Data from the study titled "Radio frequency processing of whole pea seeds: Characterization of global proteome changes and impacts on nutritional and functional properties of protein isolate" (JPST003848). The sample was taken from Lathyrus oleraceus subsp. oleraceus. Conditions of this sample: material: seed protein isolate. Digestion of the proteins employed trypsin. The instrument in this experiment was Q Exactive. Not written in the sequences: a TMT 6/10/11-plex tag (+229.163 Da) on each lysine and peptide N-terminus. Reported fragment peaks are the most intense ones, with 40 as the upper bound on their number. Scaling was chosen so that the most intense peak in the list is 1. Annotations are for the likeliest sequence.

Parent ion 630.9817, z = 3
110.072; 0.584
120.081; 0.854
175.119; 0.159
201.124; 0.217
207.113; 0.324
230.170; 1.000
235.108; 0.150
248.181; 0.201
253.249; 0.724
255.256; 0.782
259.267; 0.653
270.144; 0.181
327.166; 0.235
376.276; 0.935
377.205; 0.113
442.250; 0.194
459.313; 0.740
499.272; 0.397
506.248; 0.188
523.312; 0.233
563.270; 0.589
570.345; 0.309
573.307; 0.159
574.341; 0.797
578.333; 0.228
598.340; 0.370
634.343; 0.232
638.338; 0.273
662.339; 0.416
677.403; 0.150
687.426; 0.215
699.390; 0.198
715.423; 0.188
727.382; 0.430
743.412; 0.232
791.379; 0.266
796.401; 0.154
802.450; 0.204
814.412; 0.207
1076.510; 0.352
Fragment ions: 376.276 (y1 +K) | 523.312 (y2 +M(ox)) | 638.338 (y3 +D) | 377.205 (b1 +M(ox)) | 506.248 (b2 +E) | 563.270 (b3 +G) | 662.339 (b4 +V) | 791.379 (b5 +E) | 459.313 (y2-CH4SO) | 574.341 (y3-CH4SO) | 687.426 (y4-CH4SO) | 802.450 (y5-CH4SO) | 442.250 (b2-CH4SO) | 499.272 (b3-CH4SO) | 598.340 (b4-CH4SO) | 727.382 (b5-CH4SO) | 814.412 (b6-CH4SO) | 1076.510 (b8-CH4SO) | 634.343 (a4) | 120.081 (immonium F) | 230.170 (intact tag)
Putative peptide: M(ox)EGVESFDIDM(ox)K, 99%
Modified residues: oxidation on M1 and oxidation on M11 | Error: +4.0 ppm | Matched intensity: 61% | Backbone bonds with an ion: 8 of 11 | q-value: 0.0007 | Protein: HMA domain-containing protein (KIW84_062927, A0A9D5A453) | Position in protein: 28-39 | Observed mass: 1889.923 Da